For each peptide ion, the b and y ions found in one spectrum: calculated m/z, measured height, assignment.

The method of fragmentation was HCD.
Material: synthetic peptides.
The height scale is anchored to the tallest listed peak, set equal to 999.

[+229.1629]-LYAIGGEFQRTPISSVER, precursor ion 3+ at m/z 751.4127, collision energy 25
(175.119,500) (y1)
(343.254,250) (b1)
(660.357,749) (y11^2+)
(682.880,250) (b10^2+)
(733.404,250) (b11^2+)
(781.900,250) (y14^2+)
(787.431,250) (y7)
(838.472,250) (b13^2+)
(933.524,500) (b7)
(955.492,749) (y17^2+)
(1039.560,999) (b17^2+)

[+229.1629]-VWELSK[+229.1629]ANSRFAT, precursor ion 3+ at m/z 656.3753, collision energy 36
(120.066,133) (y1)
(191.103,67) (y2)
(329.239,899) (b1)
(338.171,33) (y3)
(494.272,33) (y4)
(515.318,200) (b2)
(562.325,133) (y8^2+)
(581.304,100) (y5)
(601.371,466) (b6^2+)
(605.841,200) (y9^2+)
(636.889,333) (b7^2+)
(644.361,599) (b3)
(662.383,533) (y10^2+)
(693.911,300) (b8^2+)
(695.347,100) (y6)
(726.904,133) (y11^2+)
(737.427,233) (b9^2+)
(757.445,166) (b4)
(766.384,166) (y7)
(819.944,999) (y12^2+)
(924.530,67) (b12^2+)

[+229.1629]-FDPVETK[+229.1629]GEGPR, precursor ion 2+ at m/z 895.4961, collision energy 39
(175.119,70) (y1)
(272.172,40) (y2)
(329.193,350) (y3)
(377.239,200) (b1)
(458.236,20) (y4)
(487.285,30) (y7^2+)
(492.266,999) (b2)
(515.257,50) (y5)
(589.318,20) (b3)
(601.341,20) (y9^2+)
(649.867,390) (y10^2+)
(666.882,10) (b8^2+)
(688.387,30) (b4)
(731.403,20) (b9^2+)
(808.440,10) (b11^2+)
(817.429,90) (b5)
(872.515,30) (y6)
(973.563,90) (y7)
(1102.605,20) (y8)
(1201.674,10) (y9)
(1298.727,390) (y10)
(1413.754,20) (y11)
(1615.873,10) (b11)